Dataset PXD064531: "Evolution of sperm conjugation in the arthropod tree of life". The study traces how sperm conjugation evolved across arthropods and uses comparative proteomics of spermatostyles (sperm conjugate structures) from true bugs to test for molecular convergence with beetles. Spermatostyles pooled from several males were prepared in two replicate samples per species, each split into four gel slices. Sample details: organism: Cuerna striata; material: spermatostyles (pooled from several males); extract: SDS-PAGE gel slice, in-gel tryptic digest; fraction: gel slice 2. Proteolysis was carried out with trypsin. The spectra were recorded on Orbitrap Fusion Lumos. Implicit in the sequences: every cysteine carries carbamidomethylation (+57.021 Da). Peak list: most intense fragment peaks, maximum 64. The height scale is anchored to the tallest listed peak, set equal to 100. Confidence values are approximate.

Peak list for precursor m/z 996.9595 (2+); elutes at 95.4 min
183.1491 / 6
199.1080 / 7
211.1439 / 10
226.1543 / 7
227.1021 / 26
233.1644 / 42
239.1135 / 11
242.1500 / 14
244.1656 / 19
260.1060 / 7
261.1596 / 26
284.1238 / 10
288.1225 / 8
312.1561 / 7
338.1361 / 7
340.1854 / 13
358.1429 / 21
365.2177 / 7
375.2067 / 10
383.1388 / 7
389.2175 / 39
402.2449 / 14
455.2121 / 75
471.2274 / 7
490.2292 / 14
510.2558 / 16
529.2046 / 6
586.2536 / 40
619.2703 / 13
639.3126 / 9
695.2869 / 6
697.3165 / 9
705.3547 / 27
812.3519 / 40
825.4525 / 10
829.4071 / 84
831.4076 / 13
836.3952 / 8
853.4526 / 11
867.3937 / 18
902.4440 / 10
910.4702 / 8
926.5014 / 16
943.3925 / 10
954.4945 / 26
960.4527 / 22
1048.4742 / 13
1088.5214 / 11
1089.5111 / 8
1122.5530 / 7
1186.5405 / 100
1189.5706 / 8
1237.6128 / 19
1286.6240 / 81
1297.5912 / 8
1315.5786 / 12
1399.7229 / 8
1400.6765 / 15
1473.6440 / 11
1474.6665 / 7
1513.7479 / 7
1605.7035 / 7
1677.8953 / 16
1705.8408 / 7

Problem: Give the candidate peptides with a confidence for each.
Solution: FLQMSAEPEMPLEDMPK
Estimated confidence: 99%

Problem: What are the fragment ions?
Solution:
226.15 y2-18
233.16 a2
244.17 y2
261.16 b2
340.19 PLE internal
358.14 PEM internal
375.21 y3
389.22 b3
455.21 PLED internal
471.23 EMPL internal
490.23 y4
586.25 PLEDM internal
619.27 y5
697.32 PEMPLE internal
829.41 y7
960.45 y8
1089.51 y9
1186.54 y10
1297.59 y11-18
1315.58 y11
1473.64 y13

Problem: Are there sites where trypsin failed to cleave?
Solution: None present.

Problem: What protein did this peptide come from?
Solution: 2-oxoglutarate dehydrogenase, mitochondrial (g.20848, A0A1B6EUW2, Cuerna arida), residues 782 to 798 (shared; other genes: 1).

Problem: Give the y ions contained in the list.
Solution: y2, y3, y4, y5, y7, y8, y9, y10, y11 and y13.

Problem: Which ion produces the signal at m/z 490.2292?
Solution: The annotation at m/z 490.2292 is y4, which stands for the last 4 residues (DMPK), charge 1+.